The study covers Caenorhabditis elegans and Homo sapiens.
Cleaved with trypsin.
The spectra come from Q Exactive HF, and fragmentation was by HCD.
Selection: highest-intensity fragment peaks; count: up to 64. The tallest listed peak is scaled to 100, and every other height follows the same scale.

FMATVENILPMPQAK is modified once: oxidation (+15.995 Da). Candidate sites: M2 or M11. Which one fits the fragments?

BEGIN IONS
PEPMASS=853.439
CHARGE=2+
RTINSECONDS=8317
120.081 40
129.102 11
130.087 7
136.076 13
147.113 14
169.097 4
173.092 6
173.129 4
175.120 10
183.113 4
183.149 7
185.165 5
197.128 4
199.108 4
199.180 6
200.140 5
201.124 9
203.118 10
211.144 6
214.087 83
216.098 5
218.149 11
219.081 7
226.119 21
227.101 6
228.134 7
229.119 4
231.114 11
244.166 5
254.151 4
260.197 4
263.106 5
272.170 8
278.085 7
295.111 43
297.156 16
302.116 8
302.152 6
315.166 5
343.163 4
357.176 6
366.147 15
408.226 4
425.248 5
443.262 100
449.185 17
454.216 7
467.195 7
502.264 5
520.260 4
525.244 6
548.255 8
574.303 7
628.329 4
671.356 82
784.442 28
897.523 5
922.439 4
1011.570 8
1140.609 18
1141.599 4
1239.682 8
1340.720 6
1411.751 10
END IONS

It sits on M2: FM(ox)ATVENILPMPQAK. The signal assigned to b2 at 295.111, y6 at 671.356 and y7 at 784.442 is compatible with M2 and not with M11.

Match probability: 99%
Ions assigned:
y1 147.113
y2 218.149
y4 443.262
y5 574.303
y6 671.356
y7 784.442
y8 897.523
y9 1011.570
y10 1140.609
y11 1239.682
y12 1340.720
y13 1411.751
b2 295.111
b3 366.147
b4 467.195
b8 922.439
y1-H2O 129.102
y1-NH3 130.087
y2-H2O 200.140
y2-NH3 201.124
y4-H2O 425.248
b2-CH4SO 231.114
b3-CH4SO 302.152
b4-H2O 449.185
b5-CH4SO 502.264
b5-H2O 548.255
AT internal 173.092
LP-CO internal 183.149
LP internal 211.144
M(ox)A internal 219.081
PQ internal 226.119
NI internal 228.134
VE internal 229.119
PQA internal 297.156
VEN internal 343.163
ENI internal 357.176
PMPQ internal 454.216
Imm-F 120.081